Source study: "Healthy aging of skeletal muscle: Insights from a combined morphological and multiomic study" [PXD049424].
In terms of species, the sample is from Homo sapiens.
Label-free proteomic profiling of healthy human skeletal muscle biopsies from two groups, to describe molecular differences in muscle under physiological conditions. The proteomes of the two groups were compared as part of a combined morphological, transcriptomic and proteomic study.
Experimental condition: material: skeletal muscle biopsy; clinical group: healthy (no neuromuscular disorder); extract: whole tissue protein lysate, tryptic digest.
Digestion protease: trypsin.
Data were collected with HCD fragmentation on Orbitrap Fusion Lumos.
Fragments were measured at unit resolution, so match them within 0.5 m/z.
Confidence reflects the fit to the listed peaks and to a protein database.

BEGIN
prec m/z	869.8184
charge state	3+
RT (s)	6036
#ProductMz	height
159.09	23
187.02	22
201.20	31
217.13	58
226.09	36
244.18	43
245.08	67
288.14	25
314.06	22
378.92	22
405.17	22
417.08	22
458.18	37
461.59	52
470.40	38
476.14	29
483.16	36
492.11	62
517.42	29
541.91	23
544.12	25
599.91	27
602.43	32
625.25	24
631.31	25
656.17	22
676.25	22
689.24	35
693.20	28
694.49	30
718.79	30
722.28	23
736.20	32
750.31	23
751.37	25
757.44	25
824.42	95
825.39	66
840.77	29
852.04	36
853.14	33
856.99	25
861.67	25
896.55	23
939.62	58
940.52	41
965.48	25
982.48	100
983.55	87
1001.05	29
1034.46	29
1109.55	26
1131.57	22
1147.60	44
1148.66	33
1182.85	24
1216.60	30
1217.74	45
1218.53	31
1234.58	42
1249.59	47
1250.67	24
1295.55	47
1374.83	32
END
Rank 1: APPPIAYNPLLSPFFPQAAR(+0.98)TLPK
Estimated confidence: 40%
Also possible: anything else (confidence 60%)
Peaks accounted for: y2-H2O+ (226.09) | y2+ (244.18) | y4+ (458.18) | b5+ (476.14) | y7+ (757.44) | b8+ (824.42) | y9-NH3+ (965.48) | y9+ (982.48) | b10+ (1034.46) | b11+ (1147.60) | b11+ 13C (1148.66) | b22++ (1182.85) | b12+ (1234.58)